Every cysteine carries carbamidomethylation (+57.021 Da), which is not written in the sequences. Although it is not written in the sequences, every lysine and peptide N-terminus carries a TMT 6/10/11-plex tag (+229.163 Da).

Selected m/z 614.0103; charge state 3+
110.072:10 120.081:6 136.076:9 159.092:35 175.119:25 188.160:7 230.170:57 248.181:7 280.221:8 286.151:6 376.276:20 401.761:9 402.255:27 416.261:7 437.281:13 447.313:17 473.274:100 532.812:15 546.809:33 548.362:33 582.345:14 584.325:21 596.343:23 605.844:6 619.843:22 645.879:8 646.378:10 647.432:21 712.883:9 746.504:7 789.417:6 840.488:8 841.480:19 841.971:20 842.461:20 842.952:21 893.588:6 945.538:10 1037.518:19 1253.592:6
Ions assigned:
imm(Y): 136.076
imm(W): 159.092
y1: 175.119
cleaved tag: 230.170
y2-NH3: 286.151
b3++: 402.255
y3: 416.261
b6-H2O++: 546.809
b7++: 584.325
b8++: 619.843
b9++: 712.883
y9: 1037.518
y11: 1253.592
Putative peptide: KTDGSYGAWIQR - 99%
Mods: only the fixed ones
Calculated monoisotopic mass: 1839.0045 Da
Mass error: +2.5 ppm
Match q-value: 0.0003
Precursor neutral mass: 1839.009 Da

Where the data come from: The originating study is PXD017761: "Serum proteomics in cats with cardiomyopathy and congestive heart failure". Sample organism: Felis catus. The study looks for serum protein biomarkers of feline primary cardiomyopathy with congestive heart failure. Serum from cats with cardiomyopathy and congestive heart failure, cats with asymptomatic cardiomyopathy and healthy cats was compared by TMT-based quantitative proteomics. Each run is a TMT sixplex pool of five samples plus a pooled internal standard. Sample conditions: material: serum. Enzyme used for proteolysis: trypsin. Instrument: Q Exactive.